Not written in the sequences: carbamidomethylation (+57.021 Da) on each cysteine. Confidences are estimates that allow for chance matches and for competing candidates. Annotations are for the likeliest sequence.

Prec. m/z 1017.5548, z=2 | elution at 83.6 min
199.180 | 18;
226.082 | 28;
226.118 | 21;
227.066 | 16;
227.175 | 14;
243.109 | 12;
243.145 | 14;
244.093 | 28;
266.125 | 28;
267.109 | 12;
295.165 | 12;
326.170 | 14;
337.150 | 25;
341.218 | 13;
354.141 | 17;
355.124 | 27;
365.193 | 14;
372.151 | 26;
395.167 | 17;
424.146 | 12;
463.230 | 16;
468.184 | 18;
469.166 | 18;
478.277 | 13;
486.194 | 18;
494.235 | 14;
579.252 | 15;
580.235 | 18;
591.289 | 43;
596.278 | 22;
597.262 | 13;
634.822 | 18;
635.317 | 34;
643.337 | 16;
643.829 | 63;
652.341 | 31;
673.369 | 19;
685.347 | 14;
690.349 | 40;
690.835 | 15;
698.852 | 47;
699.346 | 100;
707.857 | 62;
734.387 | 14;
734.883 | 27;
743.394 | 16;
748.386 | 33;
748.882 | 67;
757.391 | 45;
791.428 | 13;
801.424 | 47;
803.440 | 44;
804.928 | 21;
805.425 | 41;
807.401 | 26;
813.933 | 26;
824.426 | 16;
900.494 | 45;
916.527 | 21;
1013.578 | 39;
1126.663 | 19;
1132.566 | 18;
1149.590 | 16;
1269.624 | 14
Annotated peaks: 295.165 [y(2)], 244.093 [b(2)], 372.151 [b(3)], 486.194 [b(4)], 824.426 [b(7)], 1149.590 [b(10)], 643.829 [b(11)²⁺], 707.857 [b(12)²⁺], 757.391 [b(13)²⁺], 813.933 [b(14)²⁺], 226.082 [b(2)-H2O], 227.066 [b(2)-NH3], 354.141 [b(3)-H2O], 355.124 [b(3)-NH3], 468.184 [b(4)-H2O], 469.166 [b(4)-NH3], 596.278 [b(5)-H2O], 597.262 [b(5)-NH3], 807.401 [b(7)-NH3], 1132.566 [b(10)-NH3], 1269.624 [b(11)-NH3], 634.822 [b(11)-H2O²⁺], 635.317 [b(11)-NH3²⁺], 698.852 [b(12)-H2O²⁺], 699.346 [b(12)-NH3²⁺], 748.386 [b(13)-H2O²⁺], 748.882 [b(13)-NH3²⁺], 804.928 [b(14)-H2O²⁺], 805.425 [b(14)-NH3²⁺], 199.180 [LI-CO internal], 227.175 [LI internal], 243.109 [QN internal], 243.145 [NK internal], 266.125 [HQ internal], 267.109 [EH internal], 326.170 [PVE internal], 341.218 [QVL internal], 365.193 [HQV internal], 395.167 [EHQ internal], 463.230 [PVEH internal], 478.277 [HQVL internal], 494.235 [VEHQ internal], 591.289 [PVEHQ internal], 673.369 [PLPVEH internal]
Call: QDQNKPLPVEHQVLIIY, probability 0.99
Mods: none
Theoretical neutral mass: 2033.0946 Da
Precursor mass error: +0.2 ppm
Share of listed intensity explained: 70%
Bonds covered: 10 of 16
Source protein: ATP synthase subunit alpha (atpA, P63675)
Location: 422-438
Termini: one end was not made by the enzyme
Order not shown by the fragments: Q1-D2, K5-L7, P8-E10, I16-Y17

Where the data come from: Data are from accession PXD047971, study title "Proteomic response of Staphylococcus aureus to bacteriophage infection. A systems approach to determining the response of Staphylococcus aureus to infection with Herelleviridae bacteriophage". Organism(s): Staphylococcus aureus. Sample details: strain: SA191REV (sequence type 239); material: cells; medium: LB. Protein digestion was performed with trypsin. Instrument: Q Exactive HF.